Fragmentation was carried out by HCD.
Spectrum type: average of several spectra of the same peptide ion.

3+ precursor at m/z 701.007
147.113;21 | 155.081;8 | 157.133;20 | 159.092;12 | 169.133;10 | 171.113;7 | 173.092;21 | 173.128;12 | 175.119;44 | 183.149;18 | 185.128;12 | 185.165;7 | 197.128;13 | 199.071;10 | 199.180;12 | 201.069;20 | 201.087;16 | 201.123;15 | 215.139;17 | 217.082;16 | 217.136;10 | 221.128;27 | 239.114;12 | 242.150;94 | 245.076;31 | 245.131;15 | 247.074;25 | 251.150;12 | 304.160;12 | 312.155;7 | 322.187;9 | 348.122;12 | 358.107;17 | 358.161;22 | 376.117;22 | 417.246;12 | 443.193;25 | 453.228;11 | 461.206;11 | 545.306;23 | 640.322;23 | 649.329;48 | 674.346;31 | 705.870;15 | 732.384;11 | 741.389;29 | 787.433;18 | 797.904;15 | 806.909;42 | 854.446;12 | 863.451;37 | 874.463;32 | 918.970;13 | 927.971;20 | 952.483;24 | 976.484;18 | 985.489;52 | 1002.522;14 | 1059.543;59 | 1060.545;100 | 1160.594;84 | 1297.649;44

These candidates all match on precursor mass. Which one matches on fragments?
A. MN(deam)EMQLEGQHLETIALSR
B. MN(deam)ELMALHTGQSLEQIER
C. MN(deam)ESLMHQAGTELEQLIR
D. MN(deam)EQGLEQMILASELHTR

B
Matches among the b and y ions: 7 for A, 20 for B, 6 for C and 6 for D.

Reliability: firm
Peak identities:
int QI 242.150
y10 1160.594
y9 1059.543
y17^2+ 985.489
y11^2+ 649.329
y1 175.119
y11 1297.649
y14^2+ 806.909
y15^2+ 863.451
y7 874.463
y5 674.346
int N(deam)E 245.076
y13^2+ 741.389
b2 247.074
y11-18^2+ 640.322
y4 545.306
int N(deam)EL 358.161
b3 376.117
int AL-28 157.133
y16^2+ 927.971
y17-18^2+ 976.484
y6 787.433
b3-18 358.107
int N(deam)E-28 217.082
y14-18^2+ 797.904
int SL 201.123
int LM 245.131
y12^2+ 705.870
y8 1002.522
y16-18^2+ 918.970
int AL 185.128
y15-18^2+ 854.446
int LH 251.150
y2 304.160
int HT 239.114
a3 348.122
int SL-28 173.128
y3 417.246
y13-18^2+ 732.384
int MALH 453.228
int LM-28 217.136
int ALH 322.187